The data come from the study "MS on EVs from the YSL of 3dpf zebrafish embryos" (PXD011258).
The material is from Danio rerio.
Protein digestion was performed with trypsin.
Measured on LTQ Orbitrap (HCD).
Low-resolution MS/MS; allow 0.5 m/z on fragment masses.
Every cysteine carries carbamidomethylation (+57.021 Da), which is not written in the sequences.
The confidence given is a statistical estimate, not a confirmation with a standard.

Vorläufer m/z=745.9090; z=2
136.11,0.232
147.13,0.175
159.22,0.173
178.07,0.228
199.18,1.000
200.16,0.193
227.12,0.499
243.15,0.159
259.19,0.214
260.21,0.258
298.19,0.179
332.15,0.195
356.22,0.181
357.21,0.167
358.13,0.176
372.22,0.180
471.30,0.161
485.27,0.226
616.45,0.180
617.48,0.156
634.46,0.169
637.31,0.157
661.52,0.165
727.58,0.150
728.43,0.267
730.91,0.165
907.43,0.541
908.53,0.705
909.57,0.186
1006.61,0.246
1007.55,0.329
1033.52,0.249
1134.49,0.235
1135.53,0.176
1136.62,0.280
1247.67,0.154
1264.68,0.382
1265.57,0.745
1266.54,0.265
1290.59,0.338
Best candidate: IIEEVYQNEILK (prob. 0.99)
Modifications: none | Molecular formula: C68H111N15O22 | Monoisotopic mass: 1489.8028 Da | Matched intensity: 39% | Bonds covered: 7 of 11 | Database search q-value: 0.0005 | From protein: RNA helicase aquarius isoform X1 (aqr, A0AC58HMG0) | Position in protein: 48-59 | Neutral mass: 1489.803 Da | Stretches of unproven order: Y6-Q7, N8-I10
Peaks accounted for:
136.11,0.232 (immonium Y)
147.13,0.175 (y1+)
159.22,0.173 (none)
178.07,0.228 (none)
199.18,1.000 (a2+)
200.16,0.193 (none)
227.12,0.499 (b2+)
243.15,0.159 (y2-NH3+)
259.19,0.214 (none)
260.21,0.258 (y2+)
298.19,0.179 (none)
332.15,0.195 (none)
356.22,0.181 (b3+)
357.21,0.167 (none)
358.13,0.176 (none)
372.22,0.180 (none)
471.30,0.161 (none)
485.27,0.226 (b4+)
616.45,0.180 (y5+)
617.48,0.156 (none)
634.46,0.169 (none)
637.31,0.157 (none)
661.52,0.165 (none)
727.58,0.150 (none)
728.43,0.267 (none)
730.91,0.165 (none)
907.43,0.541 (y7+)
908.53,0.705 (none)
909.57,0.186 (none)
1006.61,0.246 (y8+)
1007.55,0.329 (none)
1033.52,0.249 (none)
1134.49,0.235 (none)
1135.53,0.176 (none)
1136.62,0.280 (none)
1247.67,0.154 (y10-NH3+)
1264.68,0.382 (y10+)
1265.57,0.745 (none)
1266.54,0.265 (none)
1290.59,0.338 (none)